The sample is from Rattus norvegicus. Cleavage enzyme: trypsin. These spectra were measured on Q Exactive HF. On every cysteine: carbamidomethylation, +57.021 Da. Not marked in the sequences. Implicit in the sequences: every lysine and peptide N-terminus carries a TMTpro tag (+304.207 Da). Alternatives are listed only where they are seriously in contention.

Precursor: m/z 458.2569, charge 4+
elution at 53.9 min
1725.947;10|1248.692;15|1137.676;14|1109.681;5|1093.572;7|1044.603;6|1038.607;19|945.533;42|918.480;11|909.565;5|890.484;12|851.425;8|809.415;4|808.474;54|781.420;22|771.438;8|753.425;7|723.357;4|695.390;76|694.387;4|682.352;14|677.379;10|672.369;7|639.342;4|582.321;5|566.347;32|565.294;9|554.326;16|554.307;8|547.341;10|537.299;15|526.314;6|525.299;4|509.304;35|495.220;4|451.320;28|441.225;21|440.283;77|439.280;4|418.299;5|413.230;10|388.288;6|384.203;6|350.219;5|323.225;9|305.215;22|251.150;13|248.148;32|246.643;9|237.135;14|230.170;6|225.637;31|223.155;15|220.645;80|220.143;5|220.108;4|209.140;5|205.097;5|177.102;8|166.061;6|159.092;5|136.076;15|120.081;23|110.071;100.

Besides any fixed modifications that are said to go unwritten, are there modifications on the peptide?
No, none to report.

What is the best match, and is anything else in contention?
NYGFVHIEDK (0.99)

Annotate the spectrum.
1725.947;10 n/a|1248.692;15 y8|1137.676;14 n/a|1109.681;5 n/a|1093.572;7 n/a|1044.603;6 y6|1038.607;19 n/a|945.533;42 y5|918.480;11 n/a|909.565;5 n/a|890.484;12 n/a|851.425;8 n/a|809.415;4 n/a|808.474;54 y4|781.420;22 n/a|771.438;8 n/a|753.425;7 n/a|723.357;4 n/a|695.390;76 y3|694.387;4 n/a|682.352;14 n/a|677.379;10 y3-H2O|672.369;7 n/a|639.342;4 b3|582.321;5 b2|566.347;32 y2|565.294;9 b2-NH3|554.326;16 a2|554.307;8 n/a|547.341;10 n/a|537.299;15 n/a|526.314;6 n/a|525.299;4 n/a|509.304;35 n/a|495.220;4 int HIED|451.320;28 y1|441.225;21 int GFVH|440.283;77 n/a|439.280;4 n/a|418.299;5 n/a|413.230;10 n/a|388.288;6 n/a|384.203;6 int FVH|350.219;5 int VHI|323.225;9 n/a|305.215;22 whole tag|251.150;13 int HI|248.148;32 n/a|246.643;9 n/a|237.135;14 int VH|230.170;6 n/a|225.637;31 n/a|223.155;15 int HI-CO|220.645;80 n/a|220.143;5 n/a|220.108;4 n/a|209.140;5 int VH-CO|205.097;5 int GF|177.102;8 int GF-CO|166.061;6 n/a|159.092;5 n/a|136.076;15 immonium Y|120.081;23 immonium F|110.071;100 immonium H.

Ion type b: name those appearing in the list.
b2 and b3.

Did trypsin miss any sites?
Zero missed sites.

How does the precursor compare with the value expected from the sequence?
The m/z calculates to 458.2565, so the error is +0.9 ppm.

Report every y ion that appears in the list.
y1, y2, y3, y4, y5, y6 and y8.